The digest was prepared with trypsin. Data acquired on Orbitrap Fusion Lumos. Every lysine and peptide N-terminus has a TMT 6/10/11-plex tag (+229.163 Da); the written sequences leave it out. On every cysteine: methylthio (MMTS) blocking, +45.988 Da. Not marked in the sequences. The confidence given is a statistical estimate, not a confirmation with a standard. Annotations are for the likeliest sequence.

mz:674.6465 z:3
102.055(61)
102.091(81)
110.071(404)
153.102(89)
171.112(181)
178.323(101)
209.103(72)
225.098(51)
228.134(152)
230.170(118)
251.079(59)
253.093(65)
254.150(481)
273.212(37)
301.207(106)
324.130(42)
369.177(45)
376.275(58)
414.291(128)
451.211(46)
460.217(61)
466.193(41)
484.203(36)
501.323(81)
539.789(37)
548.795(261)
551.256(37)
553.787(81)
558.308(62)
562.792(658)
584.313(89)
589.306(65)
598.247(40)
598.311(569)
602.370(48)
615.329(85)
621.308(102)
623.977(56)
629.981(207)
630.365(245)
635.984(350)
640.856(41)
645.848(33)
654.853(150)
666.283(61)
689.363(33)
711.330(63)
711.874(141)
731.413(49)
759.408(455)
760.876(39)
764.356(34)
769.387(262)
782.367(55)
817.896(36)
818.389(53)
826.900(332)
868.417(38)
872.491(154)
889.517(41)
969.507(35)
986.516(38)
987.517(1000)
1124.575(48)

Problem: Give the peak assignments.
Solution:
102.055	imm E
110.071	imm H
209.103	int HA
225.098	int DH-CO
228.134	int LN
230.170	cleaved tag
253.093	int DH
273.212	a1
301.207	b1
324.130	int DHA
414.291	b2
501.323	b3
553.787	b8-H2O++
562.792	b8++
589.306	b9-H2O++
598.311	b9++
602.370	a4
630.365	b4
645.848	b10-H2O++
654.853	b10++
711.874	b11++
731.413	a5
759.408	b5
760.876	b12-NH3++
769.387	b12++
872.491	b6
969.507	b7-H2O
987.517	b7
1124.575	b8

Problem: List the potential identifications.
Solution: {"AISEELDHALNDM(ox)TSM": "85%", "AISEELDHALNDMTSM(ox)": "10%"}

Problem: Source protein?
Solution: Tropomyosin 1, alpha (Tpm1, Q8BSH3), residues 269 to 284.

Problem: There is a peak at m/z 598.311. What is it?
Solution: m/z 598.311 = b9++; the first 9 residues (AISEELDHA), charge 2+.

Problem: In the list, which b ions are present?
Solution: b1, b2, b3, b4, b5, b6, b7, b8, b9, b10, b11 and b12.